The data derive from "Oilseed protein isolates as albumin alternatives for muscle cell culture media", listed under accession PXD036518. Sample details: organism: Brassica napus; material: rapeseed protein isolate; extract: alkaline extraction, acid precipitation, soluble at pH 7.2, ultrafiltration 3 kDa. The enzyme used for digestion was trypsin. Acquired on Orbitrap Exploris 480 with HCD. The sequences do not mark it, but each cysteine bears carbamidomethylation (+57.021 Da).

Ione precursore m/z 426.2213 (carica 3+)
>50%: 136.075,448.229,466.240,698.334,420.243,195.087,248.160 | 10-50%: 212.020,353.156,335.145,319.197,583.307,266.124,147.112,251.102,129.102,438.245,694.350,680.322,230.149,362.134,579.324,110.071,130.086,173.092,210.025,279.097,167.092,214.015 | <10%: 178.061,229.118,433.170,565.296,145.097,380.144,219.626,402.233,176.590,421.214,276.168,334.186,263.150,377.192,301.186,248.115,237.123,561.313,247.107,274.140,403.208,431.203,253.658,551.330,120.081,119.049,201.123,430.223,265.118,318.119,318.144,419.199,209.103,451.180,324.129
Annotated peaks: 147.112 -> y1, 248.160 -> y2, 319.197 -> y3, 420.243 -> y4, 583.307 -> y5, 698.334 -> y6, 195.087 -> b2, 266.124 -> b3, 353.156 -> b4, 466.240 -> b5, 579.324 -> b6, 694.350 -> b7, 129.102 -> y1-H2O, 130.086 -> y1-NH3, 230.149 -> y2-H2O, 301.186 -> y3-H2O, 402.233 -> y4-H2O, 565.296 -> y5-H2O, 680.322 -> y6-H2O, 248.115 -> b3-H2O, 335.145 -> b4-H2O, 448.229 -> b5-H2O, 561.313 -> b6-H2O, 167.092 -> a2, 438.245 -> a5, 551.330 -> a6, 145.097 -> internal TA-CO, 173.092 -> internal TA, 201.123 -> internal SL, 209.103 -> internal HA, 229.118 -> internal LD, 237.123 -> internal YT-CO, 247.107 -> internal YT-H2O, 251.102 -> internal DY-CO, 265.118 -> internal YT, 274.140 -> internal TAT, 279.097 -> internal DY, 362.134 -> internal DYT-H2O, 380.144 -> internal DYT, 451.180 -> internal DYTA, 110.071 -> Imm-H, 136.075 -> Imm-Y
Peptide: GHASLLDYTATK
Posterior probability: 0.99
Molecular formula: C56H89N15O19 | Precursor mass error: -3.0 ppm | Cleavages seen: 10 of 11 | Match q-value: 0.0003 | Neutral mass: 1275.642 Da